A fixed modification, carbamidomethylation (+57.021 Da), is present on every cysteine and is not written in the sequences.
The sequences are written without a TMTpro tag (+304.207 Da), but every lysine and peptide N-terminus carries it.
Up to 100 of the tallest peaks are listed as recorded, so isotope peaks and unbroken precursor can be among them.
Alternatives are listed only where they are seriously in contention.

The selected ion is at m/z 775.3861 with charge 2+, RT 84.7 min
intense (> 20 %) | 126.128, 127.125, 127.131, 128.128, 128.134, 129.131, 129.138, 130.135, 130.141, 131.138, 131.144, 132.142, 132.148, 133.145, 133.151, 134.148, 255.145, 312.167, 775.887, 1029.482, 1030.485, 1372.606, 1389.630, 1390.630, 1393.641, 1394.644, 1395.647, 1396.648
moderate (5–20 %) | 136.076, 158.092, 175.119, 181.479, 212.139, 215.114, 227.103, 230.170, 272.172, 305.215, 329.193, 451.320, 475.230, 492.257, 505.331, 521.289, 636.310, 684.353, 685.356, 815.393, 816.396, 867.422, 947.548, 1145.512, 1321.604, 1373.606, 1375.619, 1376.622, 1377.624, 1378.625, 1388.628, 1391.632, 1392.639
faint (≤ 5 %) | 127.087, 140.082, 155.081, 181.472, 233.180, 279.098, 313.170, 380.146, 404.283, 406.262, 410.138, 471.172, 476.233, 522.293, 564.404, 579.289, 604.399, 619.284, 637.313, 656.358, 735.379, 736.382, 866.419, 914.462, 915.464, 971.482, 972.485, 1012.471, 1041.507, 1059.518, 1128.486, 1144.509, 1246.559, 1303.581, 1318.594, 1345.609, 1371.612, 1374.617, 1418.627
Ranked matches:
#1 TDYMVGSYGPR (99%)
Modified residues: only the fixed ones | Molecular formula: C62[13C]7H105N15[15N]2O21S | Calculated mass: 1548.7567 Da | Precursor mass error: +0.6 ppm | Share of listed intensity explained: 64% | Bonds covered: 10 of 10 | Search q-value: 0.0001 | Measured neutral mass: 1548.758 Da | Residues whose order the peaks leave open: none
Peak assignments: 175.119: y1 | 272.172: y2 | 329.193: y3 | 492.257: y4 | 579.289: y5 | 636.310: y6 | 735.379: y7 | 866.419: y8 | 1029.482: y9 | 1144.509: y10 | 406.262: b1 | 521.289: b2 | 684.353: b3 | 815.393: b4 | 914.462: b5 | 971.482: b6 | 158.092: y1-17 | 255.145: y2-17 | 312.167: y3-17 | 475.230: y4-17 | 619.284: y6-17 | 656.358: a3 | 410.138: int DYM | 136.076: immonium Y | 305.215: intact tag | 126.128: reporter | 127.125: reporter | 127.131: reporter | 128.128: reporter | 128.134: reporter | 129.131: reporter | 129.138: reporter | 130.135: reporter | 130.141: reporter | 131.138: reporter | 131.144: reporter | 132.142: reporter | 132.148: reporter | 133.145: reporter | 133.151: reporter | 134.148: reporter | 313.170: y3-17 iso1 | 476.233: y4-17 iso1 | 522.293: b2 iso1 | 637.313: y6 iso1 | 685.356: b3 iso1 | 736.382: y7 iso1 | 816.396: b4 iso1 | 915.464: b5 iso1 | 972.485: b6 iso1

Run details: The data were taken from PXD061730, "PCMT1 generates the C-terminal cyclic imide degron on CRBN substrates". The study's record names Homo sapiens and Mus musculus. Sample conditions: run type: fraction series; material: hippocampus; tmt channels: wild type and Crbn knockout mice (4 each); fraction: 7. Digestion was done with trypsin. Mass spectrometer: Orbitrap Eclipse. Fragmentation method: HCD.